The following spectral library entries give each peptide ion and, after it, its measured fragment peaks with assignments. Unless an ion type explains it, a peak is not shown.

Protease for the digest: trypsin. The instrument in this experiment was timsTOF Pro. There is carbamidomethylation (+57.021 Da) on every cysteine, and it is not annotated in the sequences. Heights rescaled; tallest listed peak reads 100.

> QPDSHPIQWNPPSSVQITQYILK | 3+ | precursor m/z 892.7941
536.254 <2> [b9-H2O²⁺]
536.344 <5> [y4]
536.745 <3> [b9-NH3²⁺]
565.225 <3> [b5]
593.272 <4> [b10-H2O²⁺]
593.770 <5> [b10-NH3²⁺]
596.306 <5> [internal-PPSSVQ]
664.391 <2> [y5]
728.415 <3> [y13-H2O²⁺]
742.844 <5> [b13²⁺]
758.338 <3> [b7-NH3]
765.445 <3> [y6]
794.447 <5> [y14²⁺]
885.421 <2> [b8-H2O]
887.125 <12> [precursor-NH3³⁺]
1006.587 <5> [y8]
1071.488 <2> [b9-H2O]
1105.665 <3> [y9]
1186.523 <19> [b10-NH3]
1203.556 <25> [b10]
1226.126 <2> [y21²⁺]
1257.141 <2> [b22-NH3²⁺]
1283.586 <7> [b11-NH3]
1300.612 <7> [b11]
1376.788 <5> [y12]
1473.827 <100> [y13]
2676.361 <21> [precursor]
Match probability: 0.99

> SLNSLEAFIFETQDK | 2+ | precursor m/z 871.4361
297.153 <5> [b3-H2O]
315.163 <18> [b3]
330.163 <5> [internal-SLE]
345.141 <4> [internal-TQD]
373.171 <6> [y3-NH3]
384.188 <25> [b4-H2O]
390.196 <7> [y3]
401.200 <4> [internal-SLEA]
402.194 <32> [b4]
444.209 <12> [internal-NSLE]
487.286 <8> [a5]
491.240 <34> [y4]
497.267 <23> [b5-H2O]
515.280 <17> [b5]
602.272 <10> [y5-H2O]
616.323 <4> [a6]
620.286 <36> [y5]
626.312 <24> [b6-H2O]
627.297 <5> [b6-NH3]
644.325 <22> [b6]
697.347 <15> [b7-H2O]
698.334 <19> [b7-NH3]
715.361 <9> [b7]
749.340 <6> [y6-H2O]
767.351 <100> [y6]
845.404 <16> [b8-NH3]
862.423 <29> [b8]
880.437 <58> [y7]
975.510 <10> [b9]
1027.505 <83> [y8]
1098.538 <84> [y9]
1209.572 <9> [y10-H2O]
1227.583 <90> [y10]
1340.667 <7> [y11]
1427.690 <23> [y12]
1524.722 <8> [y13-NH3]
1541.747 <15> [y13]
Match probability: 0.99

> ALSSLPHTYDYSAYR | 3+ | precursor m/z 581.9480
409.219 <4> [y3]
496.246 <14> [y4]
614.254 <30> [internal-PHTYD]
627.779 <18> [y10-H2O²⁺]
628.278 <19> [y10-NH3²⁺]
636.782 <49> [y10²⁺]
659.307 <22> [y5]
693.321 <4> [y11²⁺]
771.361 <11> [y13-H2O²⁺]
771.838 <8> [y13-NH3²⁺]
776.346 <13> [b14-H2O²⁺]
785.346 <9> [b14²⁺]
836.907 <4> [y14²⁺]
937.403 <24> [y7]
1020.439 <5> [y8-H2O]
1038.452 <56> [y8]
1157.493 <33> [y9-H2O]
1175.506 <53> [y9]
1272.558 <100> [y10]
1472.668 <12> [y12]
1559.711 <76> [y13]
Match probability: 0.99

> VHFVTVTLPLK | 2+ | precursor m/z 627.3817
219.146 <5> [internal-FV-CO]
237.131 <44> [b2]
247.142 <4> [internal-FV]
260.192 <5> [y2]
357.247 <100> [y3]
366.188 <17> [b3-H2O]
384.201 <71> [b3]
401.237 <8> [internal-VTVT]
455.274 <5> [a4]
470.331 <19> [y4]
483.266 <13> [b4]
485.249 <14> [internal-HFVT]
509.321 <7> [y9²⁺]
566.306 <19> [b5-H2O]
571.373 <8> [y5]
577.849 <49> [y10²⁺]
584.315 <8> [b5]
618.368 <7> [precursor-H2O²⁺]
665.370 <7> [b6-H2O]
670.450 <9> [y6]
683.386 <20> [b6]
753.484 <8> [y7-H2O]
766.421 <43> [b7-H2O]
771.495 <67> [y7]
784.435 <36> [b7]
870.561 <72> [y8]
879.495 <18> [b8-H2O]
1017.633 <68> [y9]
1154.692 <90> [y10]
1253.756 <37> [precursor]
Match probability: 0.99